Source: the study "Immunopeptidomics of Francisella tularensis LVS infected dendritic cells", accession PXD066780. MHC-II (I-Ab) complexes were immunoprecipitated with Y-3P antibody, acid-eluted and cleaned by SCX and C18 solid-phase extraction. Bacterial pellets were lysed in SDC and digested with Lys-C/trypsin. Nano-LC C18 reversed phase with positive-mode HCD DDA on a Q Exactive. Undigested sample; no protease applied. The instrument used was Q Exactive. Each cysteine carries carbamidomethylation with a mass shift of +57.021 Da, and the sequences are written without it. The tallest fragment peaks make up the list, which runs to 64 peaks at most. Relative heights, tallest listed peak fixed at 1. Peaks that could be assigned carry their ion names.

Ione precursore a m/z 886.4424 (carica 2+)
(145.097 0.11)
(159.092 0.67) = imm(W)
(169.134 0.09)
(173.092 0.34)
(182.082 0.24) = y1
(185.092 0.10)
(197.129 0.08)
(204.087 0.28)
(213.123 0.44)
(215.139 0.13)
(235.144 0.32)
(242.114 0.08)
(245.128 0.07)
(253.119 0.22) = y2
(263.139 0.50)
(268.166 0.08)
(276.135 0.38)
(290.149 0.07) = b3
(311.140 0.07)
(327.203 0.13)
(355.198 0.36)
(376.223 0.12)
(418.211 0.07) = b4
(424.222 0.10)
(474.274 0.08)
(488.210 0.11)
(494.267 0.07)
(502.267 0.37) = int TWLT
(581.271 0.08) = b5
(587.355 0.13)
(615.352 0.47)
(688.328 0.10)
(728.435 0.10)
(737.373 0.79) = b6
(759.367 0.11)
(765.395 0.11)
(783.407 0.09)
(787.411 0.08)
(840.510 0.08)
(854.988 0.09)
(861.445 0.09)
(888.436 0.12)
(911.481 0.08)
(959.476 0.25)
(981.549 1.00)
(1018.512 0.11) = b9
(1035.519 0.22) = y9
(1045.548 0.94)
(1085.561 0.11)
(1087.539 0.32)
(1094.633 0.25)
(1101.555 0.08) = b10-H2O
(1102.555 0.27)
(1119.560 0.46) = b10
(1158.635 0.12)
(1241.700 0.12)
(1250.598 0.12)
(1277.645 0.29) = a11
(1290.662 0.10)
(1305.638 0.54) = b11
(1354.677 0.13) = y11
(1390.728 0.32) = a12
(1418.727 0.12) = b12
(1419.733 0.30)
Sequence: AAFQYRPPSTWLTAY
Confidence: 99%
Modified residues: none; Chemical formula: C85H118N20O22; Error: -1.5 ppm; Share of listed intensity explained: 33%; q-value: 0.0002; From protein: Complement C3 (C3, Q2UVX4); Species: Bos taurus; Residues the ladder does not order: A1-F3, P7-S9